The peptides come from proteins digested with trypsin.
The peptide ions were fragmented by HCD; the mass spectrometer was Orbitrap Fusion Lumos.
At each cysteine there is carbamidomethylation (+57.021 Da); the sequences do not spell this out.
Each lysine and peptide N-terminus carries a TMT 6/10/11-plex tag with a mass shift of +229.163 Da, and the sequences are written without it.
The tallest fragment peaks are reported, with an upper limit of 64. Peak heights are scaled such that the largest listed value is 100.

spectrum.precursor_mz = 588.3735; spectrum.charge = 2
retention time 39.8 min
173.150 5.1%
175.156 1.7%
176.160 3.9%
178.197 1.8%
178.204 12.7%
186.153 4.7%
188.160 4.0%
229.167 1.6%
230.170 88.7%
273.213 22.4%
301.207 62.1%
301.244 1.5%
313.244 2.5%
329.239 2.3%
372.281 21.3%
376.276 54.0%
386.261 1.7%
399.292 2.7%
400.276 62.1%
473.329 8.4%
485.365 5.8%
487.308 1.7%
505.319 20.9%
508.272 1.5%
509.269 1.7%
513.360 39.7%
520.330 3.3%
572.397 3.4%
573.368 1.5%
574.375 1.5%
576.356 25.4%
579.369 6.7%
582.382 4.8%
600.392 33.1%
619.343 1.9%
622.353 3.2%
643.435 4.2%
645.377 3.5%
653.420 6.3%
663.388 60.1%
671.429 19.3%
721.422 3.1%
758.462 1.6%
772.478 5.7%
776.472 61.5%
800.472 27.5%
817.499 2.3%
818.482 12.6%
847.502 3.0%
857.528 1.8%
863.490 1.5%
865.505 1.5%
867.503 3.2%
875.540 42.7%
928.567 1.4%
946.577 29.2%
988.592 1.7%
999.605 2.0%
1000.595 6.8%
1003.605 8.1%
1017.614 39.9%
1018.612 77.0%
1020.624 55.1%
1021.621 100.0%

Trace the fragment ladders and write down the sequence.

The precursor, m/z 588.3735 with charge state 2+, has neutral mass 1174.732 Da.

y series | from C-terminus | start H2O + H+ (19.018):
y1 376.276: +357.258 = K(+229.16)
y2 505.319: +129.043 = E
y3 576.356: +71.037 = A
y4 663.388: +87.032 = S
y5 776.472: +113.084 = L/I
y6 875.540: +99.068 = V
From the end of the y ladder to the whole peptide (MH+): 300.20 = A with the terminal +229.16

For the b series, read from the N-terminus and start from a proton (1.007):
b1 301.207: +300.200 = A with the terminal +229.16
b2 400.276: +99.069 = V
b3 513.360: +113.084 = L/I
b4 600.392: +87.032 = S
b5 671.429: +71.037 = A
b6 800.472: +129.043 = E
From the final b ion to the full peptide (MH+, water subtracted): 357.26 = K(+229.16)

For the matched peptide, AVLSAEK, the calculated mass is 1174.733 Da. The steps do not tell L from I, so the letters chosen there are not shown by the ladders.

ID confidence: high, 99%
Fragment annotation: {"230.170": "tag ion", "273.213": "a1", "301.207": "b1", "372.281": "a2", "376.276": "y1", "400.276": "b2", "485.365": "a3", "487.308": "y2-H2O", "505.319": "y2", "513.360": "b3", "572.397": "a4", "576.356": "y3", "579.369": "prec-H2O++", "582.382": "b4-H2O", "600.392": "b4", "643.435": "a5", "645.377": "y4-H2O", "653.420": "b5-H2O", "663.388": "y4", "671.429": "b5", "758.462": "y5-H2O", "772.478": "a6", "776.472": "y5", "800.472": "b6", "857.528": "y6-H2O", "875.540": "y6"}